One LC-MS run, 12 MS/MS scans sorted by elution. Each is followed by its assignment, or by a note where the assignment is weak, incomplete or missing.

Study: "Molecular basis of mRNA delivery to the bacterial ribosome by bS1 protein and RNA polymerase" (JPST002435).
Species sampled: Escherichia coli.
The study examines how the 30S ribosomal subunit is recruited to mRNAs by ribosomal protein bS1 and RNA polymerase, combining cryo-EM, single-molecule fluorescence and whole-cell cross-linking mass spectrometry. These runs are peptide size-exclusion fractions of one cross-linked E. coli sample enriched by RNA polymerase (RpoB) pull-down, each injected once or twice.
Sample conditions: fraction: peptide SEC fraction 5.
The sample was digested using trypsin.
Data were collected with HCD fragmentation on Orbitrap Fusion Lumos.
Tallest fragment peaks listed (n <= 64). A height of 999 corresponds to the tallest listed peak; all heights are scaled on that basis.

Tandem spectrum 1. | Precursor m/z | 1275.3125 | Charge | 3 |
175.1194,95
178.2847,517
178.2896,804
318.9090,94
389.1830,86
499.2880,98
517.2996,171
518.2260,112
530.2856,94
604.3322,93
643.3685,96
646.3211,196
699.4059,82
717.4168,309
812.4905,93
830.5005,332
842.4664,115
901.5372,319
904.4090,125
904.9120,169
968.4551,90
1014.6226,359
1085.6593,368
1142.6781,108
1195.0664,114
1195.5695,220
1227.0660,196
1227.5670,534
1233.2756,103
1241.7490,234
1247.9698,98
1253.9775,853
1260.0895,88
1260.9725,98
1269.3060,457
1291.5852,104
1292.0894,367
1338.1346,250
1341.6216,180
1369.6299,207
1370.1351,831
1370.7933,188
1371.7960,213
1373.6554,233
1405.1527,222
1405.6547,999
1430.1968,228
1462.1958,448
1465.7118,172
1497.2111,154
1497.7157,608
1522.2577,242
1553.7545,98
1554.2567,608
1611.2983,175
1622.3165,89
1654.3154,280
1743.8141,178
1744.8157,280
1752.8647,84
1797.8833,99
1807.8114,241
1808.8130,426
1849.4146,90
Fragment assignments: 175.1194 (y1), 499.2880 (b5-H2O), 517.2996 (b5), 530.2856 (y4), 604.3322 (b6), 643.3685 (y5), 699.4059 (b7-H2O), 717.4168 (b7), 812.4905 (b8-H2O), 830.5005 (b8), 842.4664 (y7), 901.5372 (b9), 904.4090 (y15++), 904.9120 (y15++ M+1), 968.4551 (y16++), 1014.6226 (b10), 1085.6593 (b11), 1142.6781 (b12), 1227.5670 (y20++), 1241.7490 (b13), 1253.9775 (prec-CH4SO+++), 1260.0895 (y21-CH4SO++), 1269.3060 (prec-H2O+++), 1292.0894 (y21++), 1338.1346 (y23-CH4SO++), 1341.6216 (y22++), 1370.1351 (y23++), 1370.7933 (b14), 1371.7960 (b14 M+1), 1405.6547 (y24++), 1430.1968 (y25-CH4SO++), 1462.1958 (y25++), 1465.7118 (y26-CH4SO++), 1497.7157 (y26++), 1522.2577 (y27-CH4SO++), 1554.2567 (y27++), 1622.3165 (y29-CH4SO++), 1654.3154 (y29++), 1743.8141 (y15-CH4SO), 1744.8157 (y15-CH4SO M+1), 1797.8833 (y32++), 1807.8114 (y15), 1808.8130 (y15 M+1)
Potential peptides:
#1 KTSSLSILAIAGVEPYQ[Deamidated]EKPGEEYM[Oxidation]NEAQLAHFR (60%)
#2 KTSSLSILAIAGVEPYQEKPGEEYM[Oxidation]NEAQLAHFR isolated at M+1 (15%)
#3 KTSSLSILAIAGVEPYQEKPGEEYM[Oxidation]N[Deamidated]EAQLAHFR (5%)

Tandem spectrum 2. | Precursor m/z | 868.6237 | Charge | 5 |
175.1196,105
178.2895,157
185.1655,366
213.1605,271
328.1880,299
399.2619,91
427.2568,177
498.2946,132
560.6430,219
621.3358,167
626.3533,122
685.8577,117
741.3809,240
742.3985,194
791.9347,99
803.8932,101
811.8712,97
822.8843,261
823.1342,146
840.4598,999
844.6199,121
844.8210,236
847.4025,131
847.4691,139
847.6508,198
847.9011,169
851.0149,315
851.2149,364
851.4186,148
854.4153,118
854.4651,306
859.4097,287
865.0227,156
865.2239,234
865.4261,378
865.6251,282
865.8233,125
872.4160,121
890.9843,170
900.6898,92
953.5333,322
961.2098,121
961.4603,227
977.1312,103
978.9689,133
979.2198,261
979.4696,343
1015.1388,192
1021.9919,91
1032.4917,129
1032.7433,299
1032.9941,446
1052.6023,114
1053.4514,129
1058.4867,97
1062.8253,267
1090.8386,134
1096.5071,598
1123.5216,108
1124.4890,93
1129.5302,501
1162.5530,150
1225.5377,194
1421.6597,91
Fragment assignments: 175.1196 (y1), 185.1655 (a2), 213.1605 (b2), 328.1880 (b3), 399.2619 (a4), 427.2568 (b4), 498.2946 (b5), 560.6430 (y15+++), 621.3358 (y11++), 626.3533 (b6), 685.8577 (y12++), 741.3809 (b7), 742.3985 (y13++), 791.9347 (y14++), 840.4598 (y15++), 854.4651 (b8), 865.0227 (prec-H2O^5), 865.2239 (prec-NH3^5), 865.4261 (prec-NH3^5 M+1), 865.6251 (prec-NH3^5 M+2), 865.8233 (prec-NH3^5 M+3), 890.9843 (y16++), 953.5333 (b9), 1015.1388 (y27+++), 1052.6023 (b10), 1062.8253 (y28+++), 1096.5071 (y29+++), 1129.5302 (y30+++), 1162.5530 (y31+++)
Potential peptides:
#1 LVDVAQDLVVTE[Methyl]DDC[Carbamidomethyl]GTHEGIMM[Oxidation]TPVIEGGDVKEPLRDR (10%)
#2 LVDVAQDLVVTEDDC[Carbamidomethyl]GTHE[Methyl]GIMM[Oxidation]TPVIEGGDVKEPLRDR (10%)
#3 LVDVAQDLVVTE[Methyl]DDC[Carbamidomethyl]GTHEGIM[Oxidation]MTPVIEGGDVKEPLRDR (10%)

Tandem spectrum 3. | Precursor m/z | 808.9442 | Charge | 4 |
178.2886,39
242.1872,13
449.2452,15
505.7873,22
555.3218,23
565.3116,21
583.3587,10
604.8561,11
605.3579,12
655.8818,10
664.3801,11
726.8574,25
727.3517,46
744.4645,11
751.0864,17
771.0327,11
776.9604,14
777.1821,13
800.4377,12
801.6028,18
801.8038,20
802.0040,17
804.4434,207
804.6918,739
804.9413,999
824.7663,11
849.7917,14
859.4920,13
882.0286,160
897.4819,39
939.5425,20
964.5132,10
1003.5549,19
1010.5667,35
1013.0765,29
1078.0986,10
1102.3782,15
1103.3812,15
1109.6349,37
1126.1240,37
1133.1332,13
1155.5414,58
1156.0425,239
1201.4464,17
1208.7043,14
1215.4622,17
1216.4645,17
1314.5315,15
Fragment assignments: 726.8574 (b12-H2O++), 727.3517 (b12-NH3++), 744.4645 (y6), 751.0864 (y19+++), 776.9604 (y13++), 804.4434 (prec-H2O++++), 804.6918 (prec-NH3++++), 804.9413 (prec-NH3++++ M+1), 859.4920 (y7), 882.0286 (y15++), 897.4819 (b15++), 939.5425 (y16++), 964.5132 (b8-H2O), 1013.0765 (y17++), 1126.1240 (y19++)
Potential peptides:
#1 QPE[Methyl]VKEEKPEFDPILLRPVDDLE[Methyl]LTVR (10%)
#2 QPEVKE[Methyl]EKPEFDPILLRPVDDLE[Methyl]LTVR (10%)
#3 QPEVKEE[Methyl]KPEFDPILLRPVDDLE[Methyl]LTVR (10%)

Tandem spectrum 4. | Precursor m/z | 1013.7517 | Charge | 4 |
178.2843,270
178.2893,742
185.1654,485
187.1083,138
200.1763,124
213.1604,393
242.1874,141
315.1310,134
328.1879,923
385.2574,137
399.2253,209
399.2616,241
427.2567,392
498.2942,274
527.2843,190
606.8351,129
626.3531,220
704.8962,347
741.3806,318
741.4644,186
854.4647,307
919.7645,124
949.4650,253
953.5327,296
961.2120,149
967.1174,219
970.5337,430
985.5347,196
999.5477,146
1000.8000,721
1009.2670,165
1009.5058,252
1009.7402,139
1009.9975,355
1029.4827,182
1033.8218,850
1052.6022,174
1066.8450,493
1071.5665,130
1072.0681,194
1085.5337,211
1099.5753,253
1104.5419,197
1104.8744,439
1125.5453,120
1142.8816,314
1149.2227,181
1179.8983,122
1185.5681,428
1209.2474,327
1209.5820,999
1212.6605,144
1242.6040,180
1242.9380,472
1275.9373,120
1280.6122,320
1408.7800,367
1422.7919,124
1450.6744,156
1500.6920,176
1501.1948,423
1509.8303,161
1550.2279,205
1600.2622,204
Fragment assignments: 185.1654 (a2), 213.1604 (b2), 315.1310 (int AQD), 328.1879 (b3), 385.2574 (y3), 399.2253 (int VIEG), 399.2616 (a4), 427.2567 (b4), 498.2942 (b5), 606.8351 (y11++), 626.3531 (b6), 704.8962 (y13++), 741.3806 (b7), 741.4644 (y6), 854.4647 (b8), 953.5327 (b9), 967.1174 (y26+++), 970.5337 (y9), 1000.8000 (y27+++), 1033.8218 (y28+++), 1052.6022 (b10), 1066.8450 (y29+++), 1099.5753 (y10), 1142.8816 (y31+++), 1185.5681 (y32+++), 1209.2474 (y33+++), 1209.5820 (y33+++ M+1), 1212.6605 (y11), 1280.6122 (y35+++), 1408.7800 (y13), 1500.6920 (y27++), 1501.1948 (y27++ M+1), 1509.8303 (y14), 1550.2279 (y28++)
Potential peptides:
#1 LVDVAQDLVVTE[Methyl]DDC[Carbamidomethyl]GTHEGIMMTPVIEGGDVKEPLR (30%)
#2 LVDVAQDLVVTEDDC[Carbamidomethyl]GTHE[Methyl]GIMMTPVIEGGDVKEPLR (30%)
#3 LVDVAQDLVVTED[Methyl]DC[Carbamidomethyl]GTHEGIMMTPVIEGGDVKEPLR (10%)
#4 LVDVAQDLVVTEDD[Methyl]C[Carbamidomethyl]GTHEGIMMTPVIEGGDVKEPLR (10%)

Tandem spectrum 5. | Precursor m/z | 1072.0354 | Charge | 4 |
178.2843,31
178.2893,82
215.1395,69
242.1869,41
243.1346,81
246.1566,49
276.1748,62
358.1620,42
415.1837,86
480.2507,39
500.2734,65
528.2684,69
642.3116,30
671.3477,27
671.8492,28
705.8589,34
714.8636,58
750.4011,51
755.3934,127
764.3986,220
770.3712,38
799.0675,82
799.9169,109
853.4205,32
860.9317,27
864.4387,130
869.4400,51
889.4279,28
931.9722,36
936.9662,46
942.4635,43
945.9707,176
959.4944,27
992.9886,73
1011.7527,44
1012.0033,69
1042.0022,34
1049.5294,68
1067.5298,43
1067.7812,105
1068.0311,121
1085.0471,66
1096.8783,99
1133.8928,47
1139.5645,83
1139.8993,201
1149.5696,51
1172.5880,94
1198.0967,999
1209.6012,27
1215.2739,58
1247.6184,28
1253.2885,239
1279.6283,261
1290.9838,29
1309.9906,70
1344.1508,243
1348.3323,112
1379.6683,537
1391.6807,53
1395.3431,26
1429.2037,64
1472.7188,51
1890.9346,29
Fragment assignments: no assignments
Potential peptides: unidentified

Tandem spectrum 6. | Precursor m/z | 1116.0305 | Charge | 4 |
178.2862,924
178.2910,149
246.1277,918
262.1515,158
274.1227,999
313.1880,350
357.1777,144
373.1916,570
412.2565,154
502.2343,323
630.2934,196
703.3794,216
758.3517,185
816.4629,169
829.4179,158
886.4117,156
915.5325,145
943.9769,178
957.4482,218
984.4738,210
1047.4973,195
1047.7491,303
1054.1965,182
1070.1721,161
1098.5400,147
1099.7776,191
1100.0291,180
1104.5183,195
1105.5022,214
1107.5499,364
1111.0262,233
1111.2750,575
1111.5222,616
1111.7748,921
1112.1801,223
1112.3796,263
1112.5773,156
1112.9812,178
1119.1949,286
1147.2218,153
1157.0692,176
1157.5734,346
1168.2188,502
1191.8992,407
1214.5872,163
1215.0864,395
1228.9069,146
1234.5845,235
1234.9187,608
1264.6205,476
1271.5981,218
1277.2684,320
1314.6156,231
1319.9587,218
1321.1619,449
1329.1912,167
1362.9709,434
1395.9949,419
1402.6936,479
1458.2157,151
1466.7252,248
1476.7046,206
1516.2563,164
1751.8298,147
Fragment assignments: 246.1277 (a2), 262.1515 (y2), 274.1227 (b2), 313.1880 (int IAQ), 357.1777 (int VEQ), 373.1916 (b3), 502.2343 (b4), 630.2934 (b5), 758.3517 (b6), 829.4179 (y7), 886.4117 (b7), 943.9769 (y17++), 957.4482 (b8), 984.4738 (y26+++), 1070.1721 (y28+++), 1098.5400 (y20-H2O++), 1104.5183 (b9), 1105.5022 (y9), 1107.5499 (y20++), 1111.0262 (prec-H2O++++), 1111.2750 (prec-NH3++++), 1111.5222 (prec-NH3++++ M+1), 1111.7748 (prec-NH3++++ M+2), 1119.1949 (y29+++), 1168.2188 (y30+++), 1191.8992 (y31+++), 1234.5845 (y32+++), 1234.9187 (y32+++ M+1), 1277.2684 (y33+++), 1319.9587 (y34+++), 1362.9709 (y35+++), 1395.9949 (y36+++), 1751.8298 (y30++)
Potential peptides:
#1 C[Carbamidomethyl]IVEQQQAFFEQGEEYMKPMVLADIAQAVEM[Oxidation]HESTISR isolated at M+2 (90%)

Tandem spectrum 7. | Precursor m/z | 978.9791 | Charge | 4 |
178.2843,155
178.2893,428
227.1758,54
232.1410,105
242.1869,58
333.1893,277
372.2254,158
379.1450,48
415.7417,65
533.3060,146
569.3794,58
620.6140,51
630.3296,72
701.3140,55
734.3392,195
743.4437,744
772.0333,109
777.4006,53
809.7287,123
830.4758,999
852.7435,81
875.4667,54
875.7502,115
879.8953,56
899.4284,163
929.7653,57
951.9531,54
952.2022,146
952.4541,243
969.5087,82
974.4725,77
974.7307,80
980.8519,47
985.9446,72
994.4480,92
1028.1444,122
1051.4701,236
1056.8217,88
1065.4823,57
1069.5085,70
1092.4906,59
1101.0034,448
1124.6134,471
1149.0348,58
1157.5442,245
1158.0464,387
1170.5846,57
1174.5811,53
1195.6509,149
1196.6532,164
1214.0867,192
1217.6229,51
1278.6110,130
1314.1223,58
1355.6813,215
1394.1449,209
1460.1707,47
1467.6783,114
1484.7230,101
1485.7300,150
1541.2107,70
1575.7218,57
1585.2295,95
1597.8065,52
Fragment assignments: 227.1758 (int LL), 232.1410 (y2), 333.1893 (y3), 372.2254 (y7++), 379.1450 (int C[Carbamidomethyl]AF), 415.7417 (y8++), 533.3060 (y5), 630.3296 (b7), 743.4437 (y7), 777.4006 (b8), 830.4758 (y8), 879.8953 (b18++), 994.4480 (b20++), 1051.4701 (b21++), 1092.4906 (b22-NH3++), 1101.0034 (b22++), 1124.6134 (y10), 1149.0348 (b23-NH3++), 1157.5442 (b12), 1195.6509 (y11), 1196.6532 (y11 M+1), 1214.0867 (b24++), 1278.6110 (b25++), 1355.6813 (y12), 1394.1449 (b27++), 1467.6783 (b28++), 1484.7230 (y13), 1485.7300 (y13 M+1), 1541.2107 (b29++), 1575.7218 (b30-H2O++), 1597.8065 (y14)
Potential peptides:
#1 ALAM[Oxidation]GGIFGGEHSGVNDETQNVLLEC[Carbamidomethyl]AFFSPLSITGR isolated at M+2 (99%)

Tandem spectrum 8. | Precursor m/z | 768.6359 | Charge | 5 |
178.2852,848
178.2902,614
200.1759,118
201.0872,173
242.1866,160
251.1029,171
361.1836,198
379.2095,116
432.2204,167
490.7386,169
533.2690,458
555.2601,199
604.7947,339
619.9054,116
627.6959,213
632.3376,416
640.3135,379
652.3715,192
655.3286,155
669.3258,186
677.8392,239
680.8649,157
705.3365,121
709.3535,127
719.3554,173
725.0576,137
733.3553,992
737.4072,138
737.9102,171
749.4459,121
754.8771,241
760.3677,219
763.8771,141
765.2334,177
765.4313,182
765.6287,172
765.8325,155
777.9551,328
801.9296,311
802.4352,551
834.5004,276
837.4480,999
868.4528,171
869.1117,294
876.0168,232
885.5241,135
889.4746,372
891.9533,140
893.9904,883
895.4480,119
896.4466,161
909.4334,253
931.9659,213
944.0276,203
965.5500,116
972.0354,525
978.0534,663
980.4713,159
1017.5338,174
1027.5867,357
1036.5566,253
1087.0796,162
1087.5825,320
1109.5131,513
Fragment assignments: 242.1866 (y2-H2O), 379.2095 (b4), 619.9054 (b12++), 680.8649 (y11++), 725.0576 (y19+++), 737.4072 (y12++), 737.9102 (y12++ M+1), 765.2334 (prec-NH3^5), 765.4313 (prec-NH3^5 M+1), 765.6287 (prec-NH3^5 M+2), 765.8325 (prec-NH3^5 M+3), 801.9296 (y13++), 802.4352 (y13++ M+1), 837.4480 (y14++), 876.0168 (b18-NH3++), 893.9904 (y15++), 972.0354 (y17++), 1036.5566 (y18++), 1087.0796 (y19++), 1087.5825 (y19++ M+1)
Potential peptides:
#1 GLAHPLKPVVLLGSNGLTEGVLAEIEQALE[Methyl]HHELIK (15%)
#2 GLAHPLKPVVLLGSNGLTEGVLAEIEQALEHHE[Methyl]LIK (15%)
#3 GLAHPLKPVVLLGSNGLTEGVLAEIE[Methyl]QALEHHELIK (10%)

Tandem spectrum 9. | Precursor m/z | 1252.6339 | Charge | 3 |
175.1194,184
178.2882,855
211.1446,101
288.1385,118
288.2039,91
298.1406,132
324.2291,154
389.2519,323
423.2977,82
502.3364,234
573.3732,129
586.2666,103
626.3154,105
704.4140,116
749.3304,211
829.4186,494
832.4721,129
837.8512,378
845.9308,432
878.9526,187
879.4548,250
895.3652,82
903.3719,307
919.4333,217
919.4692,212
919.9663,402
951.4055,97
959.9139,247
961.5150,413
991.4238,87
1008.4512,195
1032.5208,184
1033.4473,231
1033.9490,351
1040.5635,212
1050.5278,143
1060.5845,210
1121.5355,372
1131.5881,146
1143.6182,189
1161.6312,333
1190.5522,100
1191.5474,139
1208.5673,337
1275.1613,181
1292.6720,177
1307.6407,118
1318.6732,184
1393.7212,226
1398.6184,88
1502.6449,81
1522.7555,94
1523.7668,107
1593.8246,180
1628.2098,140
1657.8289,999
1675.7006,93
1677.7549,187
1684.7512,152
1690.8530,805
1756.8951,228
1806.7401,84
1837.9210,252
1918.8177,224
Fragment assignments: 175.1194 (y1), 324.2291 (int PII), 423.2977 (int PIIV), 586.2666 (y4), 626.3154 (int PSQDVV), 749.3304 (y5), 829.4186 (y14++), 878.9526 (y15++), 879.4548 (y15++ M+1), 895.3652 (b8), 919.4333 (y7), 991.4238 (b9-NH3), 1008.4512 (b9), 1032.5208 (y8), 1040.5635 (y18++), 1121.5355 (b10), 1131.5881 (y9), 1190.5522 (b11-H2O), 1191.5474 (b11-NH3), 1208.5673 (b11), 1593.8246 (y14-CH4SO), 1657.8289 (y14), 1756.8951 (y15)
Potential peptides:
#1 ALMM[Dioxidation]STNNILSPANGEPIIVPSQDVVLGLYYM[Oxidation]TR (25%)
#2 ALM[Dioxidation]MSTNNILSPANGEPIIVPSQDVVLGLYYM[Oxidation]TR (15%)

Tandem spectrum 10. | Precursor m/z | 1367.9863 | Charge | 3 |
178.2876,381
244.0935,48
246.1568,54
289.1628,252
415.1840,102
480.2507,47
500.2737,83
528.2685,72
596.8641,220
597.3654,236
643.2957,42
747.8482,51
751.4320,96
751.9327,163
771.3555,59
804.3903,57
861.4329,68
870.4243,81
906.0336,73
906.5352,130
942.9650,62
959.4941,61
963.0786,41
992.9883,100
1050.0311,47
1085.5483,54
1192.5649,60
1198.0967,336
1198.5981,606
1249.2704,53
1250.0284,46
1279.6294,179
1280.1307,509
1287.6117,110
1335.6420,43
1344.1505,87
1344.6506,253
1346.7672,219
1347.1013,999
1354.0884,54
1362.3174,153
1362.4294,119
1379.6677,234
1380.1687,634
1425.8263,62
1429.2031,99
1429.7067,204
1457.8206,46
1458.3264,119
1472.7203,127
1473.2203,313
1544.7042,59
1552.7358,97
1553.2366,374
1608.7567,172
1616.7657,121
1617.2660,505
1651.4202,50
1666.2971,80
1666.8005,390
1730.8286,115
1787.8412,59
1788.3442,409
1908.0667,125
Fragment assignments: 246.1568 (y2), 415.1840 (b4), 480.2507 (y8++), 500.2737 (a5), 528.2685 (b5), 643.2957 (b6), 747.8482 (y12++), 771.3555 (b7), 804.3903 (y13++), 870.4243 (b8), 959.4941 (y8), 992.9883 (y16++), 1198.0967 (y20++), 1198.5981 (y20++ M+1), 1279.6294 (y21++), 1280.1307 (y21++ M+1), 1335.6420 (y22-NH3++), 1344.1505 (y22++), 1344.6506 (y22++ M+1), 1362.3174 (prec-NH3+++), 1379.6677 (y23++), 1380.1687 (y23++ M+1), 1429.2031 (y24++), 1429.7067 (y24++ M+1), 1472.7203 (y25++), 1473.2203 (y25++ M+1), 1544.7042 (b14), 1552.7358 (y26++), 1616.7657 (y27++), 1666.2971 (y28++), 1787.8412 (y30++)
Potential peptides:
#1 IEDGIN[Deamidated]QVQC[Carbamidomethyl]SVAEYPEAITYLLEQYDRVEAEEAR (85%)
#2 IEDGINQ[Deamidated]VQC[Carbamidomethyl]SVAEYPEAITYLLEQYDRVEAEEAR (10%)

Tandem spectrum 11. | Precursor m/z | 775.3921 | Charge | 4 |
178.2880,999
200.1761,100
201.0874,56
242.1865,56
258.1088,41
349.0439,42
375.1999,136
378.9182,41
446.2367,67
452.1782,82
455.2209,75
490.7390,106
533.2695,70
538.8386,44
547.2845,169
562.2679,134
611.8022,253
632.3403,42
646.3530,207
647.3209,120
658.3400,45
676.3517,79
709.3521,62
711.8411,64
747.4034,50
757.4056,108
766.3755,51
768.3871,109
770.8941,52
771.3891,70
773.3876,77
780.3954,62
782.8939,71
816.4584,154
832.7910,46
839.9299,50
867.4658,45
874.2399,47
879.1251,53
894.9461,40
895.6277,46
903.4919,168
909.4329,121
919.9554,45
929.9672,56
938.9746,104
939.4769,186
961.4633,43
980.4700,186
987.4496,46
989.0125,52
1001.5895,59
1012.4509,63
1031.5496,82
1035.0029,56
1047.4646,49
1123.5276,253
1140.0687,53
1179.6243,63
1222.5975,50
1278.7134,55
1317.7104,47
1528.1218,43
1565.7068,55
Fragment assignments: 201.0874 (int EA), 258.1088 (int QE), 375.1999 (y3), 446.2367 (y4), 455.2209 (b8++), 490.7390 (b9++), 547.2845 (y5), 562.2679 (b10++), 611.8022 (b11++), 646.3530 (y6), 647.3209 (b12++), 709.3521 (b6), 711.8411 (b13++), 768.3871 (b14++), 773.3876 (y14-H2O++), 780.3954 (b7), 816.4584 (y8), 894.9461 (y16-NH3++), 903.4919 (y9), 909.4329 (b8), 929.9672 (y17-H2O++), 938.9746 (y17++), 939.4769 (y17++ M+1), 980.4700 (b9), 1031.5496 (y10), 1123.5276 (b10), 1222.5975 (b11)
Potential peptides:
#1 HEIISEAEAE[Methyl]VAEIQEQFQSGLVTAGE[Methyl]R (85%)

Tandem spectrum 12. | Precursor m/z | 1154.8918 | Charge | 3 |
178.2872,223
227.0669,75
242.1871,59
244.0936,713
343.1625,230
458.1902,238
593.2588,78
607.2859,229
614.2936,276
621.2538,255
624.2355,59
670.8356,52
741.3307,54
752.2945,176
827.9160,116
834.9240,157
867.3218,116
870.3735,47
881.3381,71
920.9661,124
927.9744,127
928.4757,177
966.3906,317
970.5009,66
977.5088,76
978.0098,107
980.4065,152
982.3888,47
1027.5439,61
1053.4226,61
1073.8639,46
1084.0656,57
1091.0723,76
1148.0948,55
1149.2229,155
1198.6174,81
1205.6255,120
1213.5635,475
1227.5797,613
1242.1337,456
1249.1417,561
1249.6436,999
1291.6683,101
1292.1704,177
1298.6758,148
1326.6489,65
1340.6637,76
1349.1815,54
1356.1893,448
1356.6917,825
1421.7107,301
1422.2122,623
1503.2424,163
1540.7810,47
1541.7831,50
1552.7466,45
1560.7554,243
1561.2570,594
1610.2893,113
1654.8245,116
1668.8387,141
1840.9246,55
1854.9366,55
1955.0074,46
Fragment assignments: no assignments
Potential peptides: none found